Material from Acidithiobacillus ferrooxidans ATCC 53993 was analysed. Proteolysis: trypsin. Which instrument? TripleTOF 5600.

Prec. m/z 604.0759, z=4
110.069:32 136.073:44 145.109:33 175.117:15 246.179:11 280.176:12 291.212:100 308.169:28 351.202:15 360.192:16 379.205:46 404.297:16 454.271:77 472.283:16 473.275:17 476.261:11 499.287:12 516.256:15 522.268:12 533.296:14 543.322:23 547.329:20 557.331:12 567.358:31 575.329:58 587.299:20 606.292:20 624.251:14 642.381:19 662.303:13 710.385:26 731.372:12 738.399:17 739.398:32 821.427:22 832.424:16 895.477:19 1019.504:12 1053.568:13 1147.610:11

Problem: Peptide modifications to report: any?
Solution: Yes. Modification(s): an iTRAQ 4-plex tag on the N-terminus and an iTRAQ 4-plex tag on K20.

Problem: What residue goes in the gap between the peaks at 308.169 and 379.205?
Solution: The gap amounts to 71.036; the matching residue is alanine (A) at residue mass 71.037.

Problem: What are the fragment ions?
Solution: 291.212 -> y1 +K[iTRAQ4plex], 454.271 -> y2 +Y, 567.358 -> y3 +L, 739.398 -> y5 +GD, 895.477 -> y7 +GV, 1053.568 -> y9 +GT, 308.169 -> b1 +[iTRAQ4plex]-Y, 379.205 -> b2 +A, 476.261 -> b3 +P, 575.329 -> b4 +V, 738.399 -> b5 +Y, 587.299 -> y10-NH3++, 557.331 -> b4-H2O, 821.427 -> b6-H2O, 280.176 -> a1, 547.329 -> a4, 110.069 -> imm(H), 136.073 -> imm(Y), 145.109 -> cleaved tag

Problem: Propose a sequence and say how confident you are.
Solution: [iTRAQ4plex]-YAPVYTISALHGTGVGDLYK[iTRAQ4plex], secure

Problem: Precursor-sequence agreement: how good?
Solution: The error is -7.8 ppm relative to the theoretical m/z of 604.0806.

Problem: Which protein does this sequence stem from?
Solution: GTPase Der (der, B5EJF7), residues 322 to 341.

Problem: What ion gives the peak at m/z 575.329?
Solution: That peak, m/z 575.329, is b4: the first 4 residues (YAPV), charge 1+.